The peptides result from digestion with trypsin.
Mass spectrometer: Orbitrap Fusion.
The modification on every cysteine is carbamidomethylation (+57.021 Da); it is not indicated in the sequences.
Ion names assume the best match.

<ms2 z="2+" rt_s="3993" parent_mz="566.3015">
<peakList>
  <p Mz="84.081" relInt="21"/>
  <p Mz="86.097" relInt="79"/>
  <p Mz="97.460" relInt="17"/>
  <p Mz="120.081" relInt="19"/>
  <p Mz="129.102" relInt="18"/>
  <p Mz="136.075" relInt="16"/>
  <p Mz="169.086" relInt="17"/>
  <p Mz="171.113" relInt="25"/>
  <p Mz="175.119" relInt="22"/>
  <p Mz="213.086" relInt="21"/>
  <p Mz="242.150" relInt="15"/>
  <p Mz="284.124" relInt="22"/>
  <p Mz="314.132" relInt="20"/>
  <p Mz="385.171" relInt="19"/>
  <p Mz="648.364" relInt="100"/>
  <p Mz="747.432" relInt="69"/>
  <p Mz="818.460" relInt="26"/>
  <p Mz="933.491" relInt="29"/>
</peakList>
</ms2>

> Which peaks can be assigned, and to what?
175.119 -> y1+ +R | 648.364 -> y6+ | 747.432 -> y7+ +V | 818.460 -> y8+ +A | 933.491 -> y9+ +D | 314.132 -> b3+ +TPD | 385.171 -> b4+ +A | 171.113 -> a2+ | 213.086 -> internal PD | 284.124 -> internal PDA | 86.097 -> immonium L/I

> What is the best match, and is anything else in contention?
TPDAVSSLVSR
Certainty: almost certain, 99%

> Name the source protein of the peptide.
DNA-(apurinic or apyrimidinic site) endonuclease (CHLRE_03g175850v5, A0A2K3DXE2), residues 269 to 279.

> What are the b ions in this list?
b3 and b4.

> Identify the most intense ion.
Peak at m/z 648.364, assigned y6+: the last 6 residues (SSLVSR), charge 1+.

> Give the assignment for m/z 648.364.
The peak at m/z 648.364 is y6+: the last 6 residues (SSLVSR), charge 1+.